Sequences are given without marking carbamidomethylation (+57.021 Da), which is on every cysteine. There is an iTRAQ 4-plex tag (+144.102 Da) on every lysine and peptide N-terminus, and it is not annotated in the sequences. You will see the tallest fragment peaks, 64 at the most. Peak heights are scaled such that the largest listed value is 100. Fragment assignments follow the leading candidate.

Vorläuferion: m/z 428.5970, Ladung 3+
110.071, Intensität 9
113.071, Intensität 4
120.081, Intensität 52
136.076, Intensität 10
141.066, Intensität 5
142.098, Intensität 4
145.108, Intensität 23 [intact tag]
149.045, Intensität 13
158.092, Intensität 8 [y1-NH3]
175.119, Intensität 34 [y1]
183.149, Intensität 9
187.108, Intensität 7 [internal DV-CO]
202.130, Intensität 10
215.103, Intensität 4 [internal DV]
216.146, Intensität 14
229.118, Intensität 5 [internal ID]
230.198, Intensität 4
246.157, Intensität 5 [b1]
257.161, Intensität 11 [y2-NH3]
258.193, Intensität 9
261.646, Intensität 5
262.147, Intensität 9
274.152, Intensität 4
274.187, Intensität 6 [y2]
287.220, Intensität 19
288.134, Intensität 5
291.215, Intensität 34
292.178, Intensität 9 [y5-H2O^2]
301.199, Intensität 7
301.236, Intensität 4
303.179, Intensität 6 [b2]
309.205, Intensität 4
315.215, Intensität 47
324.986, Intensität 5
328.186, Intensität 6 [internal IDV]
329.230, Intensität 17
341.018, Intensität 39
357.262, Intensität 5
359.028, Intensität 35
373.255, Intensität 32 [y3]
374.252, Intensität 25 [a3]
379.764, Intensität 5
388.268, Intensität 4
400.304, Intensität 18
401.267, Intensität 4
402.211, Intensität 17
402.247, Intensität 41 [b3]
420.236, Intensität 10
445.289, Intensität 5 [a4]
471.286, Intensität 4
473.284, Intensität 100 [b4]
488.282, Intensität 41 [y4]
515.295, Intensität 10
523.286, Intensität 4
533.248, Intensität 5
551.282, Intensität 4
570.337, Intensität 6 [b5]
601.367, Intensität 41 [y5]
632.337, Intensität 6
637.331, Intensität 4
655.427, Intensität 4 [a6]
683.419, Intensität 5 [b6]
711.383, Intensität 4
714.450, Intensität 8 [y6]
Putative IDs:
1) TGVAPIIDVVR (prob. 99%)
Elemental formula: C55[13C]3H102N15[15N]O16 | Theoretical neutral mass: 1282.7731 Da | Bond coverage: 10 of 10 | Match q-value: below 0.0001 | Organism: Mus musculus | Neutral mass: 1282.769 Da | Residues the ladder does not order: none

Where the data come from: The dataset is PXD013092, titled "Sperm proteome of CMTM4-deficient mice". The material is from Mus musculus. Conditions of this sample: material: sperm; itraq mix: Cmtm4 knockout and wild type. Proteins were subjected to digestion with trypsin. Spectra were acquired on Q Exactive.